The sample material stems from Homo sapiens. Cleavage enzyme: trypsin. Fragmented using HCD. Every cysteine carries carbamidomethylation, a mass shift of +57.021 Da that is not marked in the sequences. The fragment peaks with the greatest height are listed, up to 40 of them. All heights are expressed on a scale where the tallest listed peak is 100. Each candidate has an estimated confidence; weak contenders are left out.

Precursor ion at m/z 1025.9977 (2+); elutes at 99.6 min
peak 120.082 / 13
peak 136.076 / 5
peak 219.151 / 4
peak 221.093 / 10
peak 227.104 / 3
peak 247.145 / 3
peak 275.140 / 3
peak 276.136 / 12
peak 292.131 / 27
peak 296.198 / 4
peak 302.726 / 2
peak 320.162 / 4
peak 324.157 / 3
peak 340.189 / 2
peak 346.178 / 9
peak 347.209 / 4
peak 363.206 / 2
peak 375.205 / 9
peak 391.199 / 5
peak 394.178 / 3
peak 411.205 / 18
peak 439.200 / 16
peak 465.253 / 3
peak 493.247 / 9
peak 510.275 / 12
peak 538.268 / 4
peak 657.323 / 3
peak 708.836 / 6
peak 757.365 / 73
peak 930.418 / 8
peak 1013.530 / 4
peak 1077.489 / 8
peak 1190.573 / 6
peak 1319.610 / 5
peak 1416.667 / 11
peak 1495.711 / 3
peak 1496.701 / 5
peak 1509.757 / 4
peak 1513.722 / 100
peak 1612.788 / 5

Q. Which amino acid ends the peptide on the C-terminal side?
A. Arginine (R).

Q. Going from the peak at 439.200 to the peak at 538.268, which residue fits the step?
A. Observed 99.068, residue mass 99.068, matched to valine (V).

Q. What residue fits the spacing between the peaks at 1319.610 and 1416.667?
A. The two peaks differ by 97.057; this matches proline (P), residue mass 97.053.

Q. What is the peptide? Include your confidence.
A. YGAFVPPELFGSEFFMGR
Estimated confidence: high

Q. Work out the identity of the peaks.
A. 1513.722 = y13, 757.365 = y13 2+, 292.131 = b3, 411.205 = a4, 439.200 = b4, 120.082 = Imm-F, 276.136 = int(GAF), 510.275 = a5, 1416.667 = y12, 221.093 = b2, 375.205 = int(GAFV), 930.418 = y8, 1077.489 = y9, 708.836 = y12 2+, 1190.573 = y10, 1496.701 = y13-NH3, 1612.788 = y14, 136.076 = Imm-Y, 1319.610 = y11, 538.268 = b5, 219.151 = int(FV-CO), 324.157 = int(PPE), 657.323 = y5, 1495.711 = y13-H2O, 227.104 = int(PE), 247.145 = int(FV), 340.189 = int(PEL)